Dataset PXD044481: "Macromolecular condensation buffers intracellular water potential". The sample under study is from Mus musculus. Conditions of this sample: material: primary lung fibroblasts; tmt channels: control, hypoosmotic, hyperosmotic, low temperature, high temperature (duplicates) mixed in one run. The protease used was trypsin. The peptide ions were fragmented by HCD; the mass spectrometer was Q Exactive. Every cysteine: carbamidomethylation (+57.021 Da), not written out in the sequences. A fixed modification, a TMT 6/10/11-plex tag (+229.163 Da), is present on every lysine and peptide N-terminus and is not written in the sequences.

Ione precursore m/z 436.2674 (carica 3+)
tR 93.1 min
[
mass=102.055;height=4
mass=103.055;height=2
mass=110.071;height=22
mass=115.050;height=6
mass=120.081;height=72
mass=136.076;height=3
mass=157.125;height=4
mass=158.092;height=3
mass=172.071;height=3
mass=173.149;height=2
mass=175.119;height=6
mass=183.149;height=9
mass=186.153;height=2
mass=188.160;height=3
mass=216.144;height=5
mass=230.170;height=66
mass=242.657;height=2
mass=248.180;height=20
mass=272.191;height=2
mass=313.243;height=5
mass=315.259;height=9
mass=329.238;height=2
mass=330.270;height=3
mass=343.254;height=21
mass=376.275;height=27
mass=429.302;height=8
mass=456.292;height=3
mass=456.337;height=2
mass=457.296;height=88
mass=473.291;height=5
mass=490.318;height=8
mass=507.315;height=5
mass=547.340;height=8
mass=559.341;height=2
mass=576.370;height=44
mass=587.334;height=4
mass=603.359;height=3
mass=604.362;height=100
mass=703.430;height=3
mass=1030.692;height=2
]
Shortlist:
1. INFVGGNK [99%]
Modified residues: only the fixed ones
Calculated mass: 1305.7811 Da
Intensity explained: 80%
From protein: Zinc finger RNA-binding protein (Zfr, O88532)
Protein positions: 502-509
Observed mass: 1305.780 Da
Peak assignments: 604.36 is b3 | 457.30 is b2 | 120.08 is F immonium | 230.17 is intact tag | 576.37 is a3 | 376.28 is y1 | 343.25 is b1 | 315.26 is a1 | 490.32 is y2 | 547.34 is y3 | 429.30 is a2 | 115.05 is GG internal | 473.29 is y2-17 | 587.33 is b3-17 | 703.43 is b4 | 172.07 is GN internal